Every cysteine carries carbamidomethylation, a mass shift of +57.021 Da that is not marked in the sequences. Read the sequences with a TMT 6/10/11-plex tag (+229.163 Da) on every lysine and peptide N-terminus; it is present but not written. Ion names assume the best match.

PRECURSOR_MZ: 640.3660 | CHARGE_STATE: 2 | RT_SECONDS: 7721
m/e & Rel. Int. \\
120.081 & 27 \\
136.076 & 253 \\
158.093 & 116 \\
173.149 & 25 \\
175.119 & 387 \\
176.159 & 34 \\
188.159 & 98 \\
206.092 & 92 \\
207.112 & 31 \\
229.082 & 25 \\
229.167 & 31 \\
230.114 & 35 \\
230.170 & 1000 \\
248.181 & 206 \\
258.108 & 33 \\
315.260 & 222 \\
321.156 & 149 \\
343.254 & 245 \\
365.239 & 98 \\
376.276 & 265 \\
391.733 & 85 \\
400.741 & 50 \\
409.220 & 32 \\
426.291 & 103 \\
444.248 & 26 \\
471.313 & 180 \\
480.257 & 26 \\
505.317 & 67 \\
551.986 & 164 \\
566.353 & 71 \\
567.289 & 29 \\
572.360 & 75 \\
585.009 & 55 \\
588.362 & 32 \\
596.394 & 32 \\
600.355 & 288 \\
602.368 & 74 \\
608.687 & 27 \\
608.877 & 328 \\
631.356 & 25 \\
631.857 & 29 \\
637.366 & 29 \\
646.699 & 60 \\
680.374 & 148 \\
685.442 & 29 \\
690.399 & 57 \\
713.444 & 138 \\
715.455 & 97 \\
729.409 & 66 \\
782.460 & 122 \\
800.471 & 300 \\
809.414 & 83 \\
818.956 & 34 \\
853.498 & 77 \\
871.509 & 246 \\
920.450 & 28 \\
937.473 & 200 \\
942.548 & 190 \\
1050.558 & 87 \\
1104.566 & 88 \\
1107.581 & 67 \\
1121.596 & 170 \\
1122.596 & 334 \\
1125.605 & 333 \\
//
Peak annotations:
175.119	y1 +R
409.220	y3 +AY
480.257	y4 +A
567.289	y5 +S
680.374	y6 +L
809.414	y7 +E
937.473	y8 +Q
343.254	b1 +L
471.313	b2 +Q
600.355	b3 +E
713.444	b4 +L
800.471	b5 +S
871.509	b6 +A
942.548	b7 +A
158.093	y1-NH3
321.156	y2-NH3
920.450	y8-NH3
782.460	b5-H2O
853.498	b6-H2O
315.260	a1
572.360	a3
685.442	a4
631.356	precursor-H2O 2+
631.857	precursor-NH3 2+
230.114	SAA internal
258.108	QE internal
136.076	imm. Y
230.170	whole tag
Possible sequences:
- LQELSAAYR, probability 0.99
Elemental formula: C54[13C]4H95N14[15N]O17
Explained intensity: 57%
Bond coverage: 8 of 8
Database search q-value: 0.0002
Source protein: mRNA (2'-O-methyladenosine-N(6)-)-methyltransferase (PCIF1, Q9H4Z3)
Protein positions: 660-668
Order taken from the database: none

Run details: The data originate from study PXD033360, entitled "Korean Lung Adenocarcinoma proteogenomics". Source species: Homo sapiens. The sample was digested using trypsin. Data were collected with HCD fragmentation on Q Exactive.